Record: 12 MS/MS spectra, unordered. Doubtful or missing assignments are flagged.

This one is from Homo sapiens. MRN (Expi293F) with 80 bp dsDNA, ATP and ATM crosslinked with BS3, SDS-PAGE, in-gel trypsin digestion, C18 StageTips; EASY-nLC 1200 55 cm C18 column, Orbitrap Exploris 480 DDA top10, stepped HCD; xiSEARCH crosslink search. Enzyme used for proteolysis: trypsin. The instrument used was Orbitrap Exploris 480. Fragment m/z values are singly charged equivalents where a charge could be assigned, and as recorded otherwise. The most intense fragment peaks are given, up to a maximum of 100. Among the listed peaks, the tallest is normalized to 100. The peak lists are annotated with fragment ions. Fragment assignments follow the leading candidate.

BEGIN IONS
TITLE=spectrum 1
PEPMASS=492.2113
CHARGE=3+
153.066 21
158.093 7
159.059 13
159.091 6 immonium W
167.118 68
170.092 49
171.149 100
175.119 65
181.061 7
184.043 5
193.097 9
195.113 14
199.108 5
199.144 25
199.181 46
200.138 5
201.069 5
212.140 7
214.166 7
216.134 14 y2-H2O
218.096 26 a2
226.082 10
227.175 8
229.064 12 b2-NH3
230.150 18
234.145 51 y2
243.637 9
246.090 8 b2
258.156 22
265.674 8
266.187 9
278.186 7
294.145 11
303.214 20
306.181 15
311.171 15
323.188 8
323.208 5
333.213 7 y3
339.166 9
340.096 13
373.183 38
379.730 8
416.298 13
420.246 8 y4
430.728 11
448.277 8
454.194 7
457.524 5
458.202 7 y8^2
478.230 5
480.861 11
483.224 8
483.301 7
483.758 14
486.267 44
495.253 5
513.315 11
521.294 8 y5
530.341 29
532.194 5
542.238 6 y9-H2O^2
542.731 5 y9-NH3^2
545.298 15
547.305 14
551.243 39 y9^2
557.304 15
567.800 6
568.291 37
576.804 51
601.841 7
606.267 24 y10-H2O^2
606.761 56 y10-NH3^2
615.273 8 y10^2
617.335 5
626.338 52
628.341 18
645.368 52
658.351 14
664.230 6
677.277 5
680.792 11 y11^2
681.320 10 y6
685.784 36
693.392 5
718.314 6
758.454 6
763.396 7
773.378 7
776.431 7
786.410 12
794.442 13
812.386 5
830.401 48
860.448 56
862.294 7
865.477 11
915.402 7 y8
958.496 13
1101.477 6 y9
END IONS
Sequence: NMQWD[Dehydrated]HC[Carbamidomethyl]TSVSK (fairly confident)
Calculated monoisotopic mass: 1473.6129 Da

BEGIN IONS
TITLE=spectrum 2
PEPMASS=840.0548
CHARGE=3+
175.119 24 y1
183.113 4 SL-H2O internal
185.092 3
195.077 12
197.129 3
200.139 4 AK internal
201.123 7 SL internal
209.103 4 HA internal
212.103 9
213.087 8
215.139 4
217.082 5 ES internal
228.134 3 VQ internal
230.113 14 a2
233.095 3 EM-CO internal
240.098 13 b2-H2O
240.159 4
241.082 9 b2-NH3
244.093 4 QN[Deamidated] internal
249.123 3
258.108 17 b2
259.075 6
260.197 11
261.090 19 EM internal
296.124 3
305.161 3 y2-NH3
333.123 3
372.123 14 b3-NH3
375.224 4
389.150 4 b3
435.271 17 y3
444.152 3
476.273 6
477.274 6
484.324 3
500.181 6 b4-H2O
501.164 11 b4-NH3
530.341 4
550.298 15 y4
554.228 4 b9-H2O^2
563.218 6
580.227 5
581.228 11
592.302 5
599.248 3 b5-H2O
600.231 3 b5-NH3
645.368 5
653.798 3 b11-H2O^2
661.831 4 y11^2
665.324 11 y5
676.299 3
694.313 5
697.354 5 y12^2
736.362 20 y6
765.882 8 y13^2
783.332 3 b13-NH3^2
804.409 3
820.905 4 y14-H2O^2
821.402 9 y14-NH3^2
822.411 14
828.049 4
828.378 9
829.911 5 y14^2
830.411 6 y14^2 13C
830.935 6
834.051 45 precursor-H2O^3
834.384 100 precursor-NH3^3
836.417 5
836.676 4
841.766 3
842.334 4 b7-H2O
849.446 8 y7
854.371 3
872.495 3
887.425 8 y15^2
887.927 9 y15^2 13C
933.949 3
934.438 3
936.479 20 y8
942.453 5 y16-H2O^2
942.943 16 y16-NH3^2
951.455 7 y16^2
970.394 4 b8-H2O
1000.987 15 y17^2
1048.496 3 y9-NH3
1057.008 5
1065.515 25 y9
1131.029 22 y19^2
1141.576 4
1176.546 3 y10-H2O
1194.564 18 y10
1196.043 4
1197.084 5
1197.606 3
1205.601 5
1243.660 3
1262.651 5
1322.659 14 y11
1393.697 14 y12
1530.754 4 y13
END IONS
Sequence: QEMEVQN[Deamidated]QHAKEESLADDLFR (fairly confident) or QEMEVQNQ[Deamidated]HAKEESLADDLFR (doubtful)
The fragments leave the site open.
Calculated monoisotopic mass: 2517.1442 Da

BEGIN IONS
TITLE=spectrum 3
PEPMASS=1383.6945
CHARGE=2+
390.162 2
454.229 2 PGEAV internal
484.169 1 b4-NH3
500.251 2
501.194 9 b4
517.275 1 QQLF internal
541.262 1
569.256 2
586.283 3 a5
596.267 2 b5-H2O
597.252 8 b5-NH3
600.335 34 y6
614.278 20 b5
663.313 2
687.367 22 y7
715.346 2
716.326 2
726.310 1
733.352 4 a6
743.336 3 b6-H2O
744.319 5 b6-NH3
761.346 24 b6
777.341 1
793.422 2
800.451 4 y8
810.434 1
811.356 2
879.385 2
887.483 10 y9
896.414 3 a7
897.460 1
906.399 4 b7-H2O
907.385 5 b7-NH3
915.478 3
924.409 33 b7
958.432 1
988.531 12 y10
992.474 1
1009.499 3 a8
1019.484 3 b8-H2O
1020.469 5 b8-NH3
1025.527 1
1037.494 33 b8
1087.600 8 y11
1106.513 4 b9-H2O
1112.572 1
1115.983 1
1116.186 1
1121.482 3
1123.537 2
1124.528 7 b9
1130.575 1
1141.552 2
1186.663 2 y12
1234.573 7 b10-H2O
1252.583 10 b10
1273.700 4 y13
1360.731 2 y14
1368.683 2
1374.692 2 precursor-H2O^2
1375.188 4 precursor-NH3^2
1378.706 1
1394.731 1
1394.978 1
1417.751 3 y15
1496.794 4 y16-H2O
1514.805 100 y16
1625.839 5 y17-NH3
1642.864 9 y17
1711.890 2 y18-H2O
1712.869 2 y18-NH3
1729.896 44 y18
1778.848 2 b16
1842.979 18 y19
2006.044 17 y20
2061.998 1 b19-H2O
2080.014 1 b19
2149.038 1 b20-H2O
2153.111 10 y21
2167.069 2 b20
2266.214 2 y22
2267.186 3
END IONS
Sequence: N[Deamidated]EQQLFYISQPGSSVVTSLSPGEAVK (tentative) or NEQ[Deamidated]QLFYISQPGSSVVTSLSPGEAVK (doubtful) or NEQQ[Deamidated]LFYISQPGSSVVTSLSPGEAVK (doubtful)
The fragments leave the site open.

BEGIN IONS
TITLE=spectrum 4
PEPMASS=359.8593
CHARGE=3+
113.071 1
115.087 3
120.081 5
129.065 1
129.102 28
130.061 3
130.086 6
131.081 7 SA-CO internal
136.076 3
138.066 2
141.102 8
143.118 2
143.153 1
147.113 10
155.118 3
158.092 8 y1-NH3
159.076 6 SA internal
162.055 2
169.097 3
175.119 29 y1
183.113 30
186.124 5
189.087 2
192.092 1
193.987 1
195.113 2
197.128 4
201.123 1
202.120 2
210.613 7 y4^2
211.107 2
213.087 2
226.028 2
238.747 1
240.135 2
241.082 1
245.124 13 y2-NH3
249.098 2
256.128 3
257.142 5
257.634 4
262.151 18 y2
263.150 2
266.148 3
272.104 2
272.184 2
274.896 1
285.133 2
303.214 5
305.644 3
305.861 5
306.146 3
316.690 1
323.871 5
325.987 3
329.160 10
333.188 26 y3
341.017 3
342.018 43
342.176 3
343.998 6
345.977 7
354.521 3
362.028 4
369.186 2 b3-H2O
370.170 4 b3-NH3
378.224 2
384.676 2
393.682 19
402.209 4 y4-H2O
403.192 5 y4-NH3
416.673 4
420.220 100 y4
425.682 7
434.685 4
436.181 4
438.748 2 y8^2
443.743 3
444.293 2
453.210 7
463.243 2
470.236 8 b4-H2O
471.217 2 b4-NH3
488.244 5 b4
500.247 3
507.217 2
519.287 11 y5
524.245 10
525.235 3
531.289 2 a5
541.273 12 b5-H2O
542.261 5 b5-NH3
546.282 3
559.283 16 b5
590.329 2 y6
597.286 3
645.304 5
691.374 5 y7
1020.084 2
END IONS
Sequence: NSK[Carbamidomethyl]TAVSASR (leaning) or [Carbamidomethyl]-NSKTAVSASR (doubtful)
The fragments leave the site open.

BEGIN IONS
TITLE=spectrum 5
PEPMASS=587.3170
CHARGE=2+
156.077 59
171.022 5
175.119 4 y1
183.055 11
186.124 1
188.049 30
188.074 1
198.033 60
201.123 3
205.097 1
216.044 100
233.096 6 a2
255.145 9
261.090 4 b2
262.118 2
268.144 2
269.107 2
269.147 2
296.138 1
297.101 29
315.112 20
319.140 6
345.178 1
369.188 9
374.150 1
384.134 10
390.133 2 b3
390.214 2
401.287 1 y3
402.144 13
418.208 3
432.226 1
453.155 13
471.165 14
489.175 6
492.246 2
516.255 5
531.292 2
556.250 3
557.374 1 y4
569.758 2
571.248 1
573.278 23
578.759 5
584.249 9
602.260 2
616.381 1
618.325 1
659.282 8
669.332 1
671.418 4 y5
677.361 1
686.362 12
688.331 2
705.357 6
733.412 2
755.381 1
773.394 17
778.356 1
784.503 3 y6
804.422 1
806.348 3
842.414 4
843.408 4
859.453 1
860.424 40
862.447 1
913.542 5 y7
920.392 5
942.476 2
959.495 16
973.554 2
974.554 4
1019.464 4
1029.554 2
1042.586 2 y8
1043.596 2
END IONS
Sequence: MEEINK[Formyl]IIR (tentative)

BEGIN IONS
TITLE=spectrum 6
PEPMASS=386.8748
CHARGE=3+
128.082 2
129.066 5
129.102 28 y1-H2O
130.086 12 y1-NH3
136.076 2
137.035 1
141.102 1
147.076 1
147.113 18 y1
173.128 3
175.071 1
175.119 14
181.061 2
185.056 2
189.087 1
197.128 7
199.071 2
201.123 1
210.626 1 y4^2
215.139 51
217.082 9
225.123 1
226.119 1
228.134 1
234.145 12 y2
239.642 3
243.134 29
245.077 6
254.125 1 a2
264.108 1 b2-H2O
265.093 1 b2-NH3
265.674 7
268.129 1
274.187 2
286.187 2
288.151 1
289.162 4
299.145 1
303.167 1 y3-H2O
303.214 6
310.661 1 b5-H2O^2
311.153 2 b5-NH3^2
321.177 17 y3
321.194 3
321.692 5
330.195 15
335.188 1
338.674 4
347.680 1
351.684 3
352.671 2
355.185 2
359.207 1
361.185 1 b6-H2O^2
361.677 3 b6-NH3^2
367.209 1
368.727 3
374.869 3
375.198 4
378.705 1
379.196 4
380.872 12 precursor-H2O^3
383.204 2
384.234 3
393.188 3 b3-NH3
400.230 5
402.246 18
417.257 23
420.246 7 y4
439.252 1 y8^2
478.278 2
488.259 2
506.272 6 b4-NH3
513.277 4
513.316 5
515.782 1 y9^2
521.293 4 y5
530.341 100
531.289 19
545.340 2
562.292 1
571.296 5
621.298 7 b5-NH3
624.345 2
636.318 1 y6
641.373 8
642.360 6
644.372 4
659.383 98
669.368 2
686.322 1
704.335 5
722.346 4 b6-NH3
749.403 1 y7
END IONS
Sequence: QH[Oxidation]KLDTVSSK (fairly confident)
Calculated monoisotopic mass: 1157.6041 Da

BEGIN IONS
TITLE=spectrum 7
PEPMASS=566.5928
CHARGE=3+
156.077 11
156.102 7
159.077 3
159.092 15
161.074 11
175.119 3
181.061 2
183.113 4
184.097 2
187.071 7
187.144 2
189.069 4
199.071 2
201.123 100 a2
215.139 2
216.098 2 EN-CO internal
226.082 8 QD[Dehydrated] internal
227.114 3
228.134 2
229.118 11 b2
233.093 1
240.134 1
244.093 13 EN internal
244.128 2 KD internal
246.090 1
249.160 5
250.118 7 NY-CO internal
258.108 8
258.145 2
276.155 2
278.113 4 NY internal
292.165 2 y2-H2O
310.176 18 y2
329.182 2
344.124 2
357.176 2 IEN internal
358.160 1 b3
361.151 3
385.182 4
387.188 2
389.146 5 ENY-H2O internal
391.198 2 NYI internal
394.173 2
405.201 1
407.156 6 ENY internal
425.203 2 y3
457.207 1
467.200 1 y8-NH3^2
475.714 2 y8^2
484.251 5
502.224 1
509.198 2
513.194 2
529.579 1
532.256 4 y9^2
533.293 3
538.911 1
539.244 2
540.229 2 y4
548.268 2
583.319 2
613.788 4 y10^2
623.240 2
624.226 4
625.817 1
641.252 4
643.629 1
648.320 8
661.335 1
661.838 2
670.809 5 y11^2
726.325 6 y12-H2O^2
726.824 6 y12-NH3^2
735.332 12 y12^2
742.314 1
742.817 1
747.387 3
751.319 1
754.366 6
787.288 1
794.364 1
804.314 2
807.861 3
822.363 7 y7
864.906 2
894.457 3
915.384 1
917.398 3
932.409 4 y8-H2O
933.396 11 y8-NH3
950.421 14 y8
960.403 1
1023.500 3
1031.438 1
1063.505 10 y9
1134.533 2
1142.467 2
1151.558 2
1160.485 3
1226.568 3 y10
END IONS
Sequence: DIENYIQD[Dehydrated]GKDDYK (leaning) or DIENYIQDGKD[Dehydrated]DYK (doubtful)
The fragments leave the site open.

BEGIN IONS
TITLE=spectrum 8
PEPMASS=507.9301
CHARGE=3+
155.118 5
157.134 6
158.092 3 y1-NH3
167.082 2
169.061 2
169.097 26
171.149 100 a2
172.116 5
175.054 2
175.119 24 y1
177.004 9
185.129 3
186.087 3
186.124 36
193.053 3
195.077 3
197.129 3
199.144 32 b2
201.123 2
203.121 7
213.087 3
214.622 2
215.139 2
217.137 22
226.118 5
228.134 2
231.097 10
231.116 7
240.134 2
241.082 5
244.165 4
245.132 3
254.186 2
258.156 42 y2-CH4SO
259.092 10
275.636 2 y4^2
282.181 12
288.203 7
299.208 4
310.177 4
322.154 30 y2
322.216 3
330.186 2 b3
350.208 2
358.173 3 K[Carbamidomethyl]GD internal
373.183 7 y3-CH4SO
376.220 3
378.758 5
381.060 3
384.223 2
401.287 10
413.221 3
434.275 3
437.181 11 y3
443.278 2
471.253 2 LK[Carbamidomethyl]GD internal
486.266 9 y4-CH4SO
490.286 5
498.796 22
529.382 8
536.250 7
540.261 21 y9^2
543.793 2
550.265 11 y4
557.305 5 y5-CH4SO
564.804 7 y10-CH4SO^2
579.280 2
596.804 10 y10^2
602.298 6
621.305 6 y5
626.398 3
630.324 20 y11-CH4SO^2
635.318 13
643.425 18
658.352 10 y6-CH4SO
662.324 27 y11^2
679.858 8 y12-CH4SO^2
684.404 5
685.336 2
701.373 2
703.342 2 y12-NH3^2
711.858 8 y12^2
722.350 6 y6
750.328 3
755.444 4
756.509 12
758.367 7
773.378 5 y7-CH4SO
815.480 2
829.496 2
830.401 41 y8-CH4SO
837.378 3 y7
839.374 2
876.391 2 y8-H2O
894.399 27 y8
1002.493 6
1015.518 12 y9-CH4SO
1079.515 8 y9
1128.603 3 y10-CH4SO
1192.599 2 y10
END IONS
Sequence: VVMLK[Carbamidomethyl]GDTALDM[Oxidation]R (fairly confident)
Calculated monoisotopic mass: 1520.7691 Da

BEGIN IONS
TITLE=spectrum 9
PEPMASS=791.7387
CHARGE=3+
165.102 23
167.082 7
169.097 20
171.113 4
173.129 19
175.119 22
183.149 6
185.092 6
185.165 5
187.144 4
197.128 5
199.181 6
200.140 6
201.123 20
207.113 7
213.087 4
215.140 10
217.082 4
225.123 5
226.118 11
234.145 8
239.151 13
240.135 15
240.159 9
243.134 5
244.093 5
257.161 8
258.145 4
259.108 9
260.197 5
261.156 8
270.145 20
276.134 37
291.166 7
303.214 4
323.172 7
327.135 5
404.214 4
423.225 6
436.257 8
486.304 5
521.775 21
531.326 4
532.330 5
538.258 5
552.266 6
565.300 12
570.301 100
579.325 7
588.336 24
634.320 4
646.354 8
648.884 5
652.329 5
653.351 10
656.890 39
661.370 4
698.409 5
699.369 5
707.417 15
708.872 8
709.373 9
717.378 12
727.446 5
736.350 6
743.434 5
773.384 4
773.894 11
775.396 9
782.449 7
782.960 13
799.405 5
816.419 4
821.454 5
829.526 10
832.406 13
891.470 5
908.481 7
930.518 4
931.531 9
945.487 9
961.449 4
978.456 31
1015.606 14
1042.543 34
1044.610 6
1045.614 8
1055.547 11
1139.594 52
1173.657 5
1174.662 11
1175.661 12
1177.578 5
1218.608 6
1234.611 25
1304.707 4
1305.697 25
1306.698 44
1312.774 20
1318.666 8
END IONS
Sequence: no reliable match

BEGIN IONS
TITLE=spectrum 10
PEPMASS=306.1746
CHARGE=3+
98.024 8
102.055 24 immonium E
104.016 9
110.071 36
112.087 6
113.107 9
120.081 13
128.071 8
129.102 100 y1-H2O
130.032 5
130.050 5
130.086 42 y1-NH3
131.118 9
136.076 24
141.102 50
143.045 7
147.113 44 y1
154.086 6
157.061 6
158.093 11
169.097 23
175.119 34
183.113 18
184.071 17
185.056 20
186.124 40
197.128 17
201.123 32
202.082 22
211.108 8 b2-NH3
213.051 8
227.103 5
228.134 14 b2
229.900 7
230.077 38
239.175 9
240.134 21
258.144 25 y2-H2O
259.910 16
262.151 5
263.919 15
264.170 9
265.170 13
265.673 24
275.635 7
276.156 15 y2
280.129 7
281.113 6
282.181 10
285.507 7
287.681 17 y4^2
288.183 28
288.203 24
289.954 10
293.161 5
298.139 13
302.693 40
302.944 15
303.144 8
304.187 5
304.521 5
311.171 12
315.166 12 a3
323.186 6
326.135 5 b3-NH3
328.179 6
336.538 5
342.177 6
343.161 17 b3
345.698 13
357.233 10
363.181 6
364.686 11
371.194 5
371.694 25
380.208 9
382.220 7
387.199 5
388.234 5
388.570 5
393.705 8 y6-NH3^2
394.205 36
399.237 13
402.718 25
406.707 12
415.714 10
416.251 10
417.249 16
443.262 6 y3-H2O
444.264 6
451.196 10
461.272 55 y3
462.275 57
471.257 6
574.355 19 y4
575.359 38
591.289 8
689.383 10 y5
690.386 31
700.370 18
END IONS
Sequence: LNDIK[Carbamidomethyl]EK (leaning)

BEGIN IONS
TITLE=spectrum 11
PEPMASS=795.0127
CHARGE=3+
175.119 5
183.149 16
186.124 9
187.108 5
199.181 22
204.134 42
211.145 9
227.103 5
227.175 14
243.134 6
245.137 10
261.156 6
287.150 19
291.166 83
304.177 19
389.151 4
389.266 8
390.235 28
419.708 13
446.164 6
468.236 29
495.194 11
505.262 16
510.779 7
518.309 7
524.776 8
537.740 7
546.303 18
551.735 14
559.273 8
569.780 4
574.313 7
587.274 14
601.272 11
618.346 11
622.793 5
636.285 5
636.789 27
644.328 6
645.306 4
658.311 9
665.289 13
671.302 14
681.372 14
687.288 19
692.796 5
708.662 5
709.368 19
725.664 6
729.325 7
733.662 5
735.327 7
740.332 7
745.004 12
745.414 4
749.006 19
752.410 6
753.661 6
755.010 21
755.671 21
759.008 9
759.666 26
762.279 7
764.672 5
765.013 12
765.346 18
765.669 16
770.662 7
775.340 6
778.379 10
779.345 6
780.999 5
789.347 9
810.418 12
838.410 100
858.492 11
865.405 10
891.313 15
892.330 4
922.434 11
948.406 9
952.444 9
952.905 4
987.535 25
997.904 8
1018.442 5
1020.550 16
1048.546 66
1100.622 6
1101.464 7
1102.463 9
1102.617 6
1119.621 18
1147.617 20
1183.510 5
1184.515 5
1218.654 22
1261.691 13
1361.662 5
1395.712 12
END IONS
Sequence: unknown

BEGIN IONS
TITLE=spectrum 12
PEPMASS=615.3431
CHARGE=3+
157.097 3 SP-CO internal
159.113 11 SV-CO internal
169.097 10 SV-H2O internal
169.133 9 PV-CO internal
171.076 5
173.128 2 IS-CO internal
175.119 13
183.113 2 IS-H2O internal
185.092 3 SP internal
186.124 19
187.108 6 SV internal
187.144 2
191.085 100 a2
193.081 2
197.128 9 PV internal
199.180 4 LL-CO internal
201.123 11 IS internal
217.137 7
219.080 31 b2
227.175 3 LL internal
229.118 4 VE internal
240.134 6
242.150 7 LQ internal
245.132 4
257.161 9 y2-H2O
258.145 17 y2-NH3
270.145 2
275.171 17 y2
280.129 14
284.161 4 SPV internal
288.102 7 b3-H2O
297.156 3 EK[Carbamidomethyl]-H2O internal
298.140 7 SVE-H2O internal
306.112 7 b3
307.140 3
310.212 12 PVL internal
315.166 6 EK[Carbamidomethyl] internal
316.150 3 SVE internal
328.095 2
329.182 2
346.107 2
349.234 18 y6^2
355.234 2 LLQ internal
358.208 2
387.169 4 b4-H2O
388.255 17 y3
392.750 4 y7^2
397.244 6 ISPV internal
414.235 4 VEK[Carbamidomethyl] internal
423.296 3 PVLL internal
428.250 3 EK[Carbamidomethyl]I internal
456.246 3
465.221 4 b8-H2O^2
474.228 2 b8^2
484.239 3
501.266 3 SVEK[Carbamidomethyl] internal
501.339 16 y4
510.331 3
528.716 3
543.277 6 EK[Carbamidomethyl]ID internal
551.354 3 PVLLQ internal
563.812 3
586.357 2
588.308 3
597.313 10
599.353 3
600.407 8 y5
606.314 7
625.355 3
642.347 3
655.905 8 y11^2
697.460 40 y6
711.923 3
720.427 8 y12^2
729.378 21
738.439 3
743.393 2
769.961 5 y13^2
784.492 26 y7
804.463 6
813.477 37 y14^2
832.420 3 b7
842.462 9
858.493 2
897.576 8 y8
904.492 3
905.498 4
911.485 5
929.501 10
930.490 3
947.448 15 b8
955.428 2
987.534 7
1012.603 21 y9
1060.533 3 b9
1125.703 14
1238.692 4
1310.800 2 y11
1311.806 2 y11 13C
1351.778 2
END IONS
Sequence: SMSVEK[Carbamidomethyl]IDISPVLLQK (leaning)